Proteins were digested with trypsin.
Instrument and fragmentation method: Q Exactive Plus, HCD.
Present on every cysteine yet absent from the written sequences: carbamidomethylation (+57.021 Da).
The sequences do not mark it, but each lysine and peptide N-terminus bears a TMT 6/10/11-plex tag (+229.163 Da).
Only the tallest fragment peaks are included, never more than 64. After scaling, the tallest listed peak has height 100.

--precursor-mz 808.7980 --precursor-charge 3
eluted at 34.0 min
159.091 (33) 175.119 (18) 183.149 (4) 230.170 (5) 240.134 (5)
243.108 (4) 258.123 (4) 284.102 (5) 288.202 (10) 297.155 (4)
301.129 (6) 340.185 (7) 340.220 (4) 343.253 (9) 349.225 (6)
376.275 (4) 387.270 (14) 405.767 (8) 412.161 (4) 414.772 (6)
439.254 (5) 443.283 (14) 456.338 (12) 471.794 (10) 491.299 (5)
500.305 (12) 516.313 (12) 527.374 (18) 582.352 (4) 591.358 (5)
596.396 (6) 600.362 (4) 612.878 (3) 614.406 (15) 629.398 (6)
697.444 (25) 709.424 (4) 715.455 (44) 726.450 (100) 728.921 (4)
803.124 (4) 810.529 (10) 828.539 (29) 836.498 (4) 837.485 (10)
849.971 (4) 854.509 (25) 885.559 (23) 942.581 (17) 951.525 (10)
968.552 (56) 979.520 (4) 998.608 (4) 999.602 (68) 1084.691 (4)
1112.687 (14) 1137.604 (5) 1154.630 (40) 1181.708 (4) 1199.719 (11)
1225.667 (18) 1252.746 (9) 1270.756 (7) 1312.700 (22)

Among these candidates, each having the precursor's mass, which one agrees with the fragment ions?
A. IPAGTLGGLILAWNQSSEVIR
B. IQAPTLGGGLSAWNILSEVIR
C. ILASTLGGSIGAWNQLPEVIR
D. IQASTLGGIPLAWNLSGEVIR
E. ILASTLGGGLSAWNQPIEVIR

Choose E, ILASTLGGGLSAWNQPIEVIR. Counting the matched b and y ions gives 5 for A, 5 for B, 19 for C, 5 for D and 23 for E.

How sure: 99%
Interpreted peaks:
726.450 y6
999.602 b9
968.552 y8
715.455 b5
1154.630 y9
159.091 immonium W
828.539 b6
854.509 y7
697.444 b5-18
885.559 b7
1312.700 y11
527.374 b3
1225.667 y10
175.119 y1
942.581 b8
614.406 b4
387.270 y3
1112.687 b10
516.313 y4
456.338 b2
1199.719 b11
810.529 b6-18
288.202 y2
837.485 y7-17
951.525 y8-17
343.253 b1
1252.746 b12-18
1270.756 b12
340.185 int. PIE
301.129 int. WN
596.396 b4-18
629.398 y5
439.254 int. PIEV
1137.604 y9-17
230.170 tag ion
1181.708 b11-18
803.124 prec-17^3
709.424 y6-17
243.108 int. NQ
258.123 int. AW
836.498 y7-18
1084.691 a10